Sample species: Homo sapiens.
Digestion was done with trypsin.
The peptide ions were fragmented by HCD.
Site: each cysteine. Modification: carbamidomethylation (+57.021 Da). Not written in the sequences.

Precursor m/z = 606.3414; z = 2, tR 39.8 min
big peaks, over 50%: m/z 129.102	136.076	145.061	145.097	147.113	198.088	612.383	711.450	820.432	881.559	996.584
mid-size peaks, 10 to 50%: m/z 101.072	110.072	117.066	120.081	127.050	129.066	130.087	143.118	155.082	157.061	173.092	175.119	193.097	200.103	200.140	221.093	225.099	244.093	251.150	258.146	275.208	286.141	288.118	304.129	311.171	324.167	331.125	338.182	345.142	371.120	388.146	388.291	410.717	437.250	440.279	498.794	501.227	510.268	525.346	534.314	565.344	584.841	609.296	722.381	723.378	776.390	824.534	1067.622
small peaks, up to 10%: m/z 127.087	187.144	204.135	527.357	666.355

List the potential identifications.
(carb)-TADGIVSHLKK
Confidence in the match: 0.99

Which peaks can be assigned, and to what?
110.072 immonium H | 117.066 a1 | 129.102 y1-H2O | 130.087 y1-NH3 | 145.061 b1 | 147.113 y1 | 198.088 b2-H2O | 225.099 internal-SH | 244.093 internal-ADG | 251.150 internal-HL | 275.208 y2 | 286.141 internal-DGI | 324.167 internal-VSH | 331.125 b3 | 338.182 internal-SHL | 388.146 b4 | 388.291 y3 | 437.250 internal-IVSH | 498.794 y9^2 | 501.227 b5 | 525.346 y4 | 534.314 y10^2 | 612.383 y5 | 711.450 y6 | 824.534 y7 | 881.559 y8 | 996.584 y9 | 1067.622 y10

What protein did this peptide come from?
Protein disulfide-isomerase A3 (PDIA3, P30101), residues 120 to 130.

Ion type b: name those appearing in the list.
b1, b3, b4 and b5.

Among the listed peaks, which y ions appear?
y1, y2, y3, y4, y5, y6, y7, y8, y9 and y10.